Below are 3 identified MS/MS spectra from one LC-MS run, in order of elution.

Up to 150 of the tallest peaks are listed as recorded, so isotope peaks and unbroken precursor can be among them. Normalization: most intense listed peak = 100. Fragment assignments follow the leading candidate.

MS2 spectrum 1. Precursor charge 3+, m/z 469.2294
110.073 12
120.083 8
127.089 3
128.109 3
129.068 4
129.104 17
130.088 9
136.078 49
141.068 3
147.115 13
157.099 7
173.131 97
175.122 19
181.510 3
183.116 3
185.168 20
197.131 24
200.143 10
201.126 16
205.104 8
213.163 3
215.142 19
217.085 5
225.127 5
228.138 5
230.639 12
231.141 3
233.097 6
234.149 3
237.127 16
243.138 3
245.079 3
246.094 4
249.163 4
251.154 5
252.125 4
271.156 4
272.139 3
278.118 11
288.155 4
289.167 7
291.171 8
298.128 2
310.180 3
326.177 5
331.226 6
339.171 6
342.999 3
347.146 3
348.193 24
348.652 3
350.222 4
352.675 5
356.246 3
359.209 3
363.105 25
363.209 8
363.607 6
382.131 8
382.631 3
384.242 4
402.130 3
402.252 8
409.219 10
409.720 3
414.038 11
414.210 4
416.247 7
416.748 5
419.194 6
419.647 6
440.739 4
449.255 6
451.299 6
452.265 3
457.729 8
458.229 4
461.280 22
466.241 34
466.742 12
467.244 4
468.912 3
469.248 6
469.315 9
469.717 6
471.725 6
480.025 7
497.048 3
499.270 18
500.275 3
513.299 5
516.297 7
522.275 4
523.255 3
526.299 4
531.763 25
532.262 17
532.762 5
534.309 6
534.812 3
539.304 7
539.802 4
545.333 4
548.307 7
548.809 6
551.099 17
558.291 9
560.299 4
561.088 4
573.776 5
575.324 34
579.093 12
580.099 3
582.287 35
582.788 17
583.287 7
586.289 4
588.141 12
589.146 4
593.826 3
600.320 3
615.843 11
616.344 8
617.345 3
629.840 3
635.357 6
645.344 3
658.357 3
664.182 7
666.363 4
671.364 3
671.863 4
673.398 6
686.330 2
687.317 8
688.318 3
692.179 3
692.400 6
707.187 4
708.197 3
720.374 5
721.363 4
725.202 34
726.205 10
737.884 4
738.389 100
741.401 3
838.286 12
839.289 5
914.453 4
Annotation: 175.122 [y1]; 331.226 [y2]; 230.639 [y3(2+)]; 288.155 [y4(2+)]; 352.675 [y5(2+)]; 409.219 [y6(2+)]; 466.241 [y7(2+)]; 531.763 [y8(2+)]; 582.287 [y9(2+)]; 243.138 [b2]; 686.330 [y5-18]; 687.317 [y5-17]; 914.453 [y7-17]; 457.729 [y7-17(2+)]; 573.776 [y9-17(2+)]; 225.127 [b2-18]; 326.177 [b3-18]; 215.142 [a2]; 231.141 [y3(2+) 13C]; 409.720 [y6(2+) 13C]; 458.229 [y7-17(2+) 13C]; 466.742 [y7(2+) 13C]; 467.244 [y7(2+) 13C2]; 532.262 [y8(2+) 13C]; 532.762 [y8(2+) 13C2]; 582.788 [y9(2+) 13C]; 583.287 [y9(2+) 13C2]; 688.318 [y5-17 13C]
Interpretation: ELTMNIEDERR (0.99)

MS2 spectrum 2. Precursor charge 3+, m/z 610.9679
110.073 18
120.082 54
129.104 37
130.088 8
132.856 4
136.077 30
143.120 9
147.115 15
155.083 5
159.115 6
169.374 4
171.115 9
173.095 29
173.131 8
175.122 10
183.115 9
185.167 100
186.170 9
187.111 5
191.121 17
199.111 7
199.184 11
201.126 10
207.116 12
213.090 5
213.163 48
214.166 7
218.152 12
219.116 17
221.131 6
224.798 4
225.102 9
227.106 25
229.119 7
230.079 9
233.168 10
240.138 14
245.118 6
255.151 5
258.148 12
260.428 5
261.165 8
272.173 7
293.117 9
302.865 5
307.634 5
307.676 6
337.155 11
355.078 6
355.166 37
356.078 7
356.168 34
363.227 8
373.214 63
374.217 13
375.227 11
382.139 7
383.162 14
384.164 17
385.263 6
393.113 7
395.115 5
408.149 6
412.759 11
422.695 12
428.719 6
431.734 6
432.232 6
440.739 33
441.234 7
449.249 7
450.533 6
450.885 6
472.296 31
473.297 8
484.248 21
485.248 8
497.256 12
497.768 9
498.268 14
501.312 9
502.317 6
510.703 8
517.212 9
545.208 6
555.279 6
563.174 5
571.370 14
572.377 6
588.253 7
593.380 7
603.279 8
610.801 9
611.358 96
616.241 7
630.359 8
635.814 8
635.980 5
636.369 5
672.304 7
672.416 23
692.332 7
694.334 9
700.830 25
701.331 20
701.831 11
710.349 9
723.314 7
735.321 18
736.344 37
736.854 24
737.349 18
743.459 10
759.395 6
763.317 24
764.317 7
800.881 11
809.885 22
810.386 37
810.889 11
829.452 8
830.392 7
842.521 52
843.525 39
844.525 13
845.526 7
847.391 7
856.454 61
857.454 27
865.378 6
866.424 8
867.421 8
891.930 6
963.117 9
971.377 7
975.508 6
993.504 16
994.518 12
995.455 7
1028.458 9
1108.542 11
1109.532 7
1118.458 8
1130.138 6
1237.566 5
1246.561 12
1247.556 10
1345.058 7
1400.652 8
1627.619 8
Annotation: 147.115 [y1]; 373.214 [y3]; 187.111 [y3(2+)]; 501.312 [y4]; 630.359 [y5]; 759.395 [y6]; 856.454 [y7]; 993.504 [y8]; 497.256 [y8(2+)]; 1108.542 [y9]; 1400.652 [y11]; 700.830 [y11(2+)]; 736.344 [y12(2+)]; 809.885 [y13(2+)]; 866.424 [y14(2+)]; 213.163 [b2]; 129.104 [y1-18]; 130.088 [y1-17]; 258.148 [y2-18]; 975.508 [y8-18]; 800.881 [y13-18(2+)]; 185.167 [a2]; 382.139 [internal EDH]; 408.149 [internal YED]; 484.248 [internal PEEK]; 545.208 [internal YEDH]; 710.349 [internal PEEKPE]; 110.073 [immonium H]; 120.082 [immonium F]; 136.077 [immonium Y]; 186.170 [a2 13C]; 214.166 [b2 13C]; 374.217 [y3 13C]; 485.248 [internal PEEK 13C]; 502.317 [y4 13C]; 701.331 [y11(2+) 13C]; 701.831 [y11(2+) 13C2]; 810.386 [y13(2+) 13C]; 810.889 [y13(2+) 13C2]; 857.454 [y7 13C]
Interpretation: VLFAYEDHPEEKPEK (0.99)
Taxon: Drosophila melanogaster

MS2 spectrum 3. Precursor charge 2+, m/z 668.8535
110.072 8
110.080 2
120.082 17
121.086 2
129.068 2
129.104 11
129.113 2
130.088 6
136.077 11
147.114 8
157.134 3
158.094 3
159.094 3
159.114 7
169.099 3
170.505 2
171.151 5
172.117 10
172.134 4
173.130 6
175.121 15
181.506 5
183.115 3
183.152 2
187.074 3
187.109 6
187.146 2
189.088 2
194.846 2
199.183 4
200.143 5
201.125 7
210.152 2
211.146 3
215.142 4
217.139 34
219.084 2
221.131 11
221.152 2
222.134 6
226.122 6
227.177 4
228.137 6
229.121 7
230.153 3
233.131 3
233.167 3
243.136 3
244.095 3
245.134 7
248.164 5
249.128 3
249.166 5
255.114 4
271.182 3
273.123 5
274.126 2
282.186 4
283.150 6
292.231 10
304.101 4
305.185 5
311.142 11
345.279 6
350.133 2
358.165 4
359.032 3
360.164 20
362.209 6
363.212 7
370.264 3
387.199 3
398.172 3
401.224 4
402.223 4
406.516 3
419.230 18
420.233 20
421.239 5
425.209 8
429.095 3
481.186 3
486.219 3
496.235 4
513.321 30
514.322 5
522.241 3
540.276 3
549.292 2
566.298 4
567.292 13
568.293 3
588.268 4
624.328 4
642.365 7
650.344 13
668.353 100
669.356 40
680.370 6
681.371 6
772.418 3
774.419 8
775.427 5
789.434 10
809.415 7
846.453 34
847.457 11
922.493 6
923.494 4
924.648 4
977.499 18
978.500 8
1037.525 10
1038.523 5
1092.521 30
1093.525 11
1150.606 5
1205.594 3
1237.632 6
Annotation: 147.114 [y1]; 425.209 [y3]; 496.235 [y4]; 680.370 [y6]; 809.415 [y7]; 922.493 [y8]; 1037.525 [y9]; 1150.606 [y10]; 1237.632 [y11]; 187.109 [b2]; 129.104 [y1-18]; 130.088 [y1-17]; 567.292 [y10-17(2+)]; 169.099 [b2-18]; 282.186 [b3-18]; 159.114 [a2]; 136.077 [immonium Y]; 923.494 [y8 13C]; 1038.523 [y9 13C]
Interpretation: VSLDLEIAAYDK (0.99)

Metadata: The sample material stems from Drosophila melanogaster. Sample details: strain: Schneider 2 (S2) cells; material: cultured cells; medium: Sf-900II serum-free medium. Digestion of the proteins employed trypsin.